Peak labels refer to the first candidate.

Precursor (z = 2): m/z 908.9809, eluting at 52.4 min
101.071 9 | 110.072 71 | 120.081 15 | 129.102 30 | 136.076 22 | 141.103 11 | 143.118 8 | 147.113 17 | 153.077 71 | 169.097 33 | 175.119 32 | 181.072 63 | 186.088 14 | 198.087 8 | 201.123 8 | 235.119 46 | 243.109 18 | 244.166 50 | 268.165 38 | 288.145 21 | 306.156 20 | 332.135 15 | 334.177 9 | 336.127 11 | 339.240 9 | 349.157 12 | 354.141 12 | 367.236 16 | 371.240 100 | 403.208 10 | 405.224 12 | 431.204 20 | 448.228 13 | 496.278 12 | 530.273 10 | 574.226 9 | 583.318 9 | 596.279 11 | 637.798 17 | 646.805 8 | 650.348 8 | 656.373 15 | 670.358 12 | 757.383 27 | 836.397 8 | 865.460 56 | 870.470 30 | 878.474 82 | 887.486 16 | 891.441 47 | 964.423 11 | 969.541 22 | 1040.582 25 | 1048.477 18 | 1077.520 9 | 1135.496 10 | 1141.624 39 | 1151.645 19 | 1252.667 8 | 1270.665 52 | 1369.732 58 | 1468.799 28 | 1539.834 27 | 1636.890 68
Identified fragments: y1 +R = 175.119, y3 +PV = 371.240, y5 +PD = 583.318, y6 +S = 670.358, y7 +S = 757.383, y8 +I = 870.470, y9 +V = 969.541, y10 +A = 1040.582, y11 +T = 1141.624, y12 +E = 1270.665, y13 +V = 1369.732, y14 +V = 1468.799, y15 +A = 1539.834, y16 +P = 1636.890, b1 +[Carbamyl]-H = 181.072, b3 +PA = 349.157, b4 +V = 448.228, y12-H2O = 1252.667, a1 = 153.077, internal PA-CO = 141.103, internal PA = 169.097, internal IS = 201.123, internal PAV = 268.165, internal PAVV = 367.236, internal PAVVE = 496.278, immonium H = 110.072
Match: [Carbamyl]-HPAVVETAVISSPDPVR
Estimated probability: 99%
Elemental formula: C79H129N23O26; Theoretical neutral mass: 1815.9479 Da; Error: -0.4 ppm; Share of listed intensity explained: 55%; Cleavages seen: 14 of 16

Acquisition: This one is from Homo sapiens. Sample details: material: liver tissue; method: LC-MS/MS, Q Exactive HF. Fragmentation used: HCD.